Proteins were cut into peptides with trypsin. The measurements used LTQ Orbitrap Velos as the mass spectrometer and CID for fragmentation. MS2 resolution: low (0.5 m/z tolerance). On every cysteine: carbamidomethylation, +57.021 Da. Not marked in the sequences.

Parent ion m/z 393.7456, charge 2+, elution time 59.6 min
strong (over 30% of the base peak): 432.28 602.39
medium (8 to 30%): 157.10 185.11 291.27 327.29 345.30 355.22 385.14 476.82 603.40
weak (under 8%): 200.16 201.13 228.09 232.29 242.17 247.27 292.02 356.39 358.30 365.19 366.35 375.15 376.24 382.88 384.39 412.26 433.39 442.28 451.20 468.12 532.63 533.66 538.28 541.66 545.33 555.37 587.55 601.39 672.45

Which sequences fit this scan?
ALGLSIGR
Assignment confidence: secure

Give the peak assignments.
602.39 → y6
432.28 → y4
355.22 → b4
185.11 → b2
157.10 → y1-H2O or a2
603.40 → y6 iso1
327.29 → a4 or y3-H2O
345.30 → y3
433.39 → y4 iso1
242.17 → b3
232.29 → y2
442.28 → b5
545.33 → y5
356.39 → b4 iso1
555.37 → b6

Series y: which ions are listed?
y2, y3, y4, y5 and y6.

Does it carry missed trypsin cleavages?
No missed cleavages.

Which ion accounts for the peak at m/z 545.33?
The ion observed at m/z 545.33 is y5. It represents the last 5 residues (LSIGR), charge 1+.

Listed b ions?
b2, b3, b4, b5 and b6.